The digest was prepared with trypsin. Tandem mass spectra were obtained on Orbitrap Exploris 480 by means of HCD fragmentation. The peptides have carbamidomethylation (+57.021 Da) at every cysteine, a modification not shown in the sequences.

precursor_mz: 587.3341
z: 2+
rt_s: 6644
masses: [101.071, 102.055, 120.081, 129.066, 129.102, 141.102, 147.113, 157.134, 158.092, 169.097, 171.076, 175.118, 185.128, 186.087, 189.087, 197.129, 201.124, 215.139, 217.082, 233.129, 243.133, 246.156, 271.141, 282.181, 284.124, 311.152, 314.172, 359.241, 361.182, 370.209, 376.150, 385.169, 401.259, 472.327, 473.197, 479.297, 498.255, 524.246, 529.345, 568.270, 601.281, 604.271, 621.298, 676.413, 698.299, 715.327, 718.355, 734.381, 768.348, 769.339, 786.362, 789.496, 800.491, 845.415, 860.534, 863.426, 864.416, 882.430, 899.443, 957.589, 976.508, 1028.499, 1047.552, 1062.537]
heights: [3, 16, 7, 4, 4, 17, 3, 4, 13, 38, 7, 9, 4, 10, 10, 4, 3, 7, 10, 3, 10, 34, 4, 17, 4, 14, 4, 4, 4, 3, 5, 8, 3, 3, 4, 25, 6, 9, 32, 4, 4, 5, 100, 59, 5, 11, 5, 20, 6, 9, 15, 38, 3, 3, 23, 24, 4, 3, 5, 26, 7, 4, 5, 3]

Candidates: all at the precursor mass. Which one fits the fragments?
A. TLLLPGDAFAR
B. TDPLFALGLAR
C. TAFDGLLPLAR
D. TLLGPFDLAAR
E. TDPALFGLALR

E, TDPALFGLALR. For the b and y ions, the match counts are 3 for A, 8 for B, 3 for C, 3 for D and 12 for E.

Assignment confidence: 99%
Peak labels:
120.081 imm F
158.092 y(1)-NH3
175.118 y(1)
189.087 a(2)
217.082 b(2)
282.181 PAL internal
284.124 DPA internal
359.241 y(3)
385.169 b(4)
472.327 y(4)
479.297 y(9)++
498.255 b(5)
529.345 y(5)
676.413 y(6)
789.496 y(7)
860.534 y(8)
957.589 y(9)
Another precursor seems to contribute: NAADTLEALEIPYDAR (3+, m/z 587.96): b(2) 186.087, y(2) 246.156, y(3) 361.182, b(5) 473.197, y(4) 524.246, y(5) 621.298, b(7) 715.327, y(6) 734.381, b(8) 786.362, y(7) 863.426, b(9) 899.443, y(8) 976.508, y(9) 1047.552